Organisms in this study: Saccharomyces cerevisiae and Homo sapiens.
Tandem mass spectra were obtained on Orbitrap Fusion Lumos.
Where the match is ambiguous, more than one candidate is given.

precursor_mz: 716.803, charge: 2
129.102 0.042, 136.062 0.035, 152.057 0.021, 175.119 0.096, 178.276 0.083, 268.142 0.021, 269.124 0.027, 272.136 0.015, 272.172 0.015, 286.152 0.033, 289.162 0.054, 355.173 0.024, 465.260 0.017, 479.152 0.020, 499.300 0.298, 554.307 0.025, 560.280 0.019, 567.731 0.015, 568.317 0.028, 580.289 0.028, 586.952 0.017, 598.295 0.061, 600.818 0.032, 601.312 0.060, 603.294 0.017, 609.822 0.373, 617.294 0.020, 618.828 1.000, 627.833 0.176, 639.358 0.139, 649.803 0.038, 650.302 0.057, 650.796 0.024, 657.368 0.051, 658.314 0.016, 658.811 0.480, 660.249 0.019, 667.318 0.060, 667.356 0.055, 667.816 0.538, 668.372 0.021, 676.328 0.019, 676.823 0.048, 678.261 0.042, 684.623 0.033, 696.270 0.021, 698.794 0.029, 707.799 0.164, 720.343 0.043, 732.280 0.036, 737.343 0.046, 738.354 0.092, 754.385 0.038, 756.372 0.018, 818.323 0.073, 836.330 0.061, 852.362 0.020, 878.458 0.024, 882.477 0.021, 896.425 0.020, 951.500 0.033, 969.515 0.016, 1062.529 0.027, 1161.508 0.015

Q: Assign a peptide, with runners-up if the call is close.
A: ERS[Phospho]KDAS[Phospho]PINR
Conf.: 99%

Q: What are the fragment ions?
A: 175.12 -> y1, 268.14 -> b2-H2O, 269.12 -> b2-NH3, 272.14 -> y2-NH3, 286.15 -> b2, 289.16 -> y2, 355.17 -> b3-H3PO4, 499.30 -> y4, 568.32 -> y5-H3PO4, 598.30 -> b5-H3PO4, 603.29 -> y10-H3PO4++, 639.36 -> y6-H3PO4, 667.82 -> parent-H3PO4++, 678.26 -> b5-H2O, 696.27 -> b5, 707.80 -> parent-H2O++, 754.39 -> y7-H3PO4, 836.33 -> b7-H3PO4, 852.36 -> y7, 882.48 -> y8-H3PO4

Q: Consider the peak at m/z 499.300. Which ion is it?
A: Peak at m/z 499.300, assigned y4: the last 4 residues (PINR), charge 1+.

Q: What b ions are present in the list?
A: b2 and b5.